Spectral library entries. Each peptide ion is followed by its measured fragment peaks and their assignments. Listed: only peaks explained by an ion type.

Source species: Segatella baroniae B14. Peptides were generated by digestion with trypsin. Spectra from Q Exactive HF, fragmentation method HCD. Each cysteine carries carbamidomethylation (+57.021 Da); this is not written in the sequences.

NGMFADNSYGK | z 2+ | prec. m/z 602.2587
84.081 12 imm K-17
87.056 11 a1
88.040 18 imm D
104.053 71 imm M
120.081 55 imm F
129.102 19 y1-18
130.086 8 y1-17
136.076 11 imm Y
144.077 32 a2
147.113 22 y1
172.072 100 b2
204.134 26 y2
275.118 6 a3
285.101 10 b3-18
286.085 27 b3-17
303.112 86 b3
367.197 27 y3
454.230 20 y4
568.273 27 y5
683.299 39 y6
754.336 72 y7
901.405 89 y8
1032.448 9 y9
Match probability: 99%